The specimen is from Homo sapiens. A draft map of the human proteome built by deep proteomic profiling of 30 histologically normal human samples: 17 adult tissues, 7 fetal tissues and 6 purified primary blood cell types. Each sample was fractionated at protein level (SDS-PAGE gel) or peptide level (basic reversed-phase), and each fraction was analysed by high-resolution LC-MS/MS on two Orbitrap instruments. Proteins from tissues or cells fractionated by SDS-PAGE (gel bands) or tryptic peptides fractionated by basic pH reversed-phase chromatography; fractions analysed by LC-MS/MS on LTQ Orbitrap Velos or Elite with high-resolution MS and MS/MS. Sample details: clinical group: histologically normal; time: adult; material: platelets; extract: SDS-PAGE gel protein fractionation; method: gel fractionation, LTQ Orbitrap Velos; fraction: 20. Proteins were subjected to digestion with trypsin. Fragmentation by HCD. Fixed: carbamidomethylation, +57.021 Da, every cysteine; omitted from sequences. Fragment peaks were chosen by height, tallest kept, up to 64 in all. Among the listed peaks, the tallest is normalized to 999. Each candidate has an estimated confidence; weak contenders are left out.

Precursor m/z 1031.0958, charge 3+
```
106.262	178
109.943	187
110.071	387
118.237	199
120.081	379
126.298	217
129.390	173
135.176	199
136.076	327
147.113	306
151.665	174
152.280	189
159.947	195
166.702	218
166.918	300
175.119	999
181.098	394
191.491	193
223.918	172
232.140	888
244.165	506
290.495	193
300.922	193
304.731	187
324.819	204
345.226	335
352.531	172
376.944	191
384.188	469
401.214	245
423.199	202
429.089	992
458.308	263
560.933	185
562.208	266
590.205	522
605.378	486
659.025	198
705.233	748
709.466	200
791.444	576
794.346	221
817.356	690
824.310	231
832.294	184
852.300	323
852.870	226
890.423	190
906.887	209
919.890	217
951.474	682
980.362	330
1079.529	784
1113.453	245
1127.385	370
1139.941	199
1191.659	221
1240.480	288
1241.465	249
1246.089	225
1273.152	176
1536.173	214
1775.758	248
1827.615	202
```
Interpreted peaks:
175.12,y1 +R
232.14,y2 +G
345.23,y3 +I
458.31,y4 +I
605.38,y5 +F
791.44,y7 +GE
951.47,y8 +C
1079.53,y9 +Q
817.36,y13++
852.87,y14++ +A
590.21,b4
705.23,b5 +D
852.30,b6 +F
980.36,b7 +Q
1127.39,b8 +M(+15.99)
1240.48,b9 +L
562.21,a4
824.31,a6
110.07,imm. H
120.08,imm. F
136.08,imm. Y
Putative IDs:
  YCEHDFQM(+15.99)LFAPCCHQCGEFIIGR: 99%
Elemental formula: C133H191N37O39S5
Backbone bonds with an ion: 16 of 23
Taxon: Homo sapiens
Measured neutral mass: 3090.266 Da
Order not fixed by the main ion series: Y1-H4, P12-H15, G18-E19